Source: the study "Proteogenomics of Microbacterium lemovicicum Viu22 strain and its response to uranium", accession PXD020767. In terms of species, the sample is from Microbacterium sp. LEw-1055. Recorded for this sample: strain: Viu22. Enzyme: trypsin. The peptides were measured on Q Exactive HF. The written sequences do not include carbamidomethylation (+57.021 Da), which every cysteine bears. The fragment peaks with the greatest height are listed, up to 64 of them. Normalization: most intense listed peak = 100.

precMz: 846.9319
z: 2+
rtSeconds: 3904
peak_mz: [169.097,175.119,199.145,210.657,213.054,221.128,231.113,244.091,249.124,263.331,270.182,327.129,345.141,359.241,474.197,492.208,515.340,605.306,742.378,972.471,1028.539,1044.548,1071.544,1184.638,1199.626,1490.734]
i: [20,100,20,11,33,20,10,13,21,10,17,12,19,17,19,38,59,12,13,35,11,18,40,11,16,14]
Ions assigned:
* 175.119 = y1
* 359.241 = y3
* 515.340 = y4
* 244.091 = b3
* 345.141 = b4
* 492.208 = b5
* 742.378 = y6-NH3
* 972.471 = y8-NH3
* 1071.544 = y9-NH3
* 1184.638 = y10-NH3
* 327.129 = b4-H2O
* 474.197 = b5-H2O
* 221.128 = TF-CO internal
* 231.113 = TF-H2O internal
* 249.124 = TF internal
What it could be:
1. AGDTFIVTEEDRLAR: 0.90
Modified residues: none; Elemental formula: C72H117N21O26; Calculated monoisotopic mass: 1691.8479 Da; Explained intensity: 70%; Bond coverage: 6 of 14; Neutral mass: 1691.849 Da; Order not shown by the fragments: A1-D3, I6-D11, L13-A14